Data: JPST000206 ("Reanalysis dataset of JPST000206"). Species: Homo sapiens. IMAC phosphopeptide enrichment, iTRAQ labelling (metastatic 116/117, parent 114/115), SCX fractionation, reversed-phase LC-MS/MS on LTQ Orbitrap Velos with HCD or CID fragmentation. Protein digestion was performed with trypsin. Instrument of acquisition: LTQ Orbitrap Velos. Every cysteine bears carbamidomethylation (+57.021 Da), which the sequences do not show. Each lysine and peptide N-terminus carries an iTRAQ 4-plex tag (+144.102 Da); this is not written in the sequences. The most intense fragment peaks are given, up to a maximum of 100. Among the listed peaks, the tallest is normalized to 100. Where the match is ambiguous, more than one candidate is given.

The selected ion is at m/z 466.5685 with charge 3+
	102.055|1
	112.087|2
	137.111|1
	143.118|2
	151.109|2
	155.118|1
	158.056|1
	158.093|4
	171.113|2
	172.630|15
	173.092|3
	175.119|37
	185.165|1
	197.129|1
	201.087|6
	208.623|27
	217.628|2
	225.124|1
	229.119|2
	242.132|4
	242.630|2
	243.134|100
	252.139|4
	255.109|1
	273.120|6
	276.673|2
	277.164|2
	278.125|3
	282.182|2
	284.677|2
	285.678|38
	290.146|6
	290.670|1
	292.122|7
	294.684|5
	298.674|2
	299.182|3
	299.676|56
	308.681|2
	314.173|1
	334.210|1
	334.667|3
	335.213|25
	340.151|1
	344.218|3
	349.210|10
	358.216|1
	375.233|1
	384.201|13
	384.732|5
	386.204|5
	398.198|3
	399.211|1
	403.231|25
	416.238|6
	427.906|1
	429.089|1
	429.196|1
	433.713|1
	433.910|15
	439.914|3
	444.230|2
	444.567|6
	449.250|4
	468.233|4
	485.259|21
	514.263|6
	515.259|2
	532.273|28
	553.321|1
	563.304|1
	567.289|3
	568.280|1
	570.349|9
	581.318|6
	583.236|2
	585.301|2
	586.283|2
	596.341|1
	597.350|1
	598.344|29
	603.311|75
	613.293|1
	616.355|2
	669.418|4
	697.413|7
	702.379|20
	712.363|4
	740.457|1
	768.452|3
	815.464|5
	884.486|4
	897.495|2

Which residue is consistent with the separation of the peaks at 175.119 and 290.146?
It works out to 115.027, which fits aspartate (D) (residue mass 115.027).

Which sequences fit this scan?
RDS[+79.9663]IVAELDR (confidence 0.99)

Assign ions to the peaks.
- 243.134: b3-H3PO4^2+
- 603.311: y5
- 299.676: b4-H3PO4^2+
- 175.119: y1
- 598.344: b4-H3PO4
- 532.273: y4
- 208.623: b2^2+
- 403.231: y3
- 485.259: b3-H3PO4
- 702.379: y6
- 433.910: precursor-H3PO4^3+
- 349.210: b5-H3PO4^2+
- 697.413: b5-H3PO4
- 292.122: b3^2+
- 290.146: y2
- 201.087: int(AE)
- 273.120: y2-NH3
- 514.263: y4-H2O
- 416.238: b2
- 815.464: y7
- 386.204: y3-NH3
- 384.732: b6-H3PO4^2+
- 158.093: y1-NH3
- 884.486: y8-H3PO4
- 449.250: b7-H3PO4^2+
- 173.092: int(AE-CO)
- 398.198: b5^2+
- 768.452: b6-H3PO4
- 151.109: b1^2+
- 586.283: y5-NH3
- 171.113: int(VA)
- 143.118: int(VA-CO)
- 897.495: b7-H3PO4
- 515.259: y4-H2O M+1
- 229.119: int(LD)
- 112.087: imm R-NH3
- 585.301: y5-H2O
- 583.236: b3
- 399.211: b2-NH3
- 314.173: int(AEL)
- 340.151: b4-NH3^2+
- 102.055: imm E
- 433.713: b6^2+
- 563.304: b9-H3PO4^2+
- 429.196: int(AELD)

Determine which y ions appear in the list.
y1, y2, y3, y4, y5, y6 and y7.

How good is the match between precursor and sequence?
Computed m/z 466.5684, giving +0.2 ppm error.

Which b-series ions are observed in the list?
b1, b2, b3, b5 and b6.